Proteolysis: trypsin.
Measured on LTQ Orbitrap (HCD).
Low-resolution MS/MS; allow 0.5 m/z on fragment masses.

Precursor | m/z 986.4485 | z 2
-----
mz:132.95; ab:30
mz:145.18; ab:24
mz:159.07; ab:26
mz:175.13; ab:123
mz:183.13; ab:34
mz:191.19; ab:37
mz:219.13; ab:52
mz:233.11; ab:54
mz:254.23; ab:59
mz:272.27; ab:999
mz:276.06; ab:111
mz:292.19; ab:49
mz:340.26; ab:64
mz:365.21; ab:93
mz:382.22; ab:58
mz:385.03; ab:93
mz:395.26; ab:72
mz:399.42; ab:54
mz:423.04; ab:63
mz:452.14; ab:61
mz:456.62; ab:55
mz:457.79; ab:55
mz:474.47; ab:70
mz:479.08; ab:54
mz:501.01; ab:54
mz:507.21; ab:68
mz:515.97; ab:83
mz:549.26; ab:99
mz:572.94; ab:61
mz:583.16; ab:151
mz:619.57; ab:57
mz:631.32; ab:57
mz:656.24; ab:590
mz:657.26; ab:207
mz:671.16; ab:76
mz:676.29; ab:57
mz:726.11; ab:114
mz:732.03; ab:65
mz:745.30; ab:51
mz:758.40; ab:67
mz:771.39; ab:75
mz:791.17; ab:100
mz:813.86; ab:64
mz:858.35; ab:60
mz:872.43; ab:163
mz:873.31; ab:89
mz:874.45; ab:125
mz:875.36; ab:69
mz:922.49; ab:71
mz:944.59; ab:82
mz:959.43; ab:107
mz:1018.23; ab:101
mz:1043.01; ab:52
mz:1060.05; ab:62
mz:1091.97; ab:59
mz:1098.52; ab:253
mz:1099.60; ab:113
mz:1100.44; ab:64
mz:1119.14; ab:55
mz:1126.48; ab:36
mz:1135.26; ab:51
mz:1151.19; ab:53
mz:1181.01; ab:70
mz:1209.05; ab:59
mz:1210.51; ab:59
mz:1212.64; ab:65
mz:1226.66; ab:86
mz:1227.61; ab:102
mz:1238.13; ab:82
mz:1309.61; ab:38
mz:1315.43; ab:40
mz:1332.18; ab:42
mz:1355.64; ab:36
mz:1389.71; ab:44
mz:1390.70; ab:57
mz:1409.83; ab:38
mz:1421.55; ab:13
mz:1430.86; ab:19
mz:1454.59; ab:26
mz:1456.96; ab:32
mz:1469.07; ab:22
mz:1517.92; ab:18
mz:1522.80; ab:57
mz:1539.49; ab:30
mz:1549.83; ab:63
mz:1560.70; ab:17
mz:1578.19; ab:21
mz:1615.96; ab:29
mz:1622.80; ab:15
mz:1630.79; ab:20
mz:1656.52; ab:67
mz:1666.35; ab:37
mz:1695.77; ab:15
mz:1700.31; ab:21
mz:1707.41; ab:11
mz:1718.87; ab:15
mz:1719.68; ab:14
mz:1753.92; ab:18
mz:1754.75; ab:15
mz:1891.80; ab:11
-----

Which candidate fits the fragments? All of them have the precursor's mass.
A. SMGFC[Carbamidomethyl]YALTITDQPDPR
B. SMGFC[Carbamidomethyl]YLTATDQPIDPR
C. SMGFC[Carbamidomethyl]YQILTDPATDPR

Candidate C: SMGFC[Carbamidomethyl]YQILTDPATDPR. For the b and y ions, the match counts are 12 for A, 12 for B and 17 for C.

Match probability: 99%
Assignments:
y2	272.27
y6	656.24
y10	1098.52
y6 isotope	657.26
y8	872.43
b5	583.16
b7	874.45
y1	175.13
y10 isotope	1099.60
b3	276.06
a8	959.43
y8 isotope	873.31
y11	1226.66
y7	771.39
a4	395.26
b7 isotope	875.36
y13	1549.83
b4	423.04
y2-H2O	254.23
b2	219.13
y12	1389.71
a2	191.19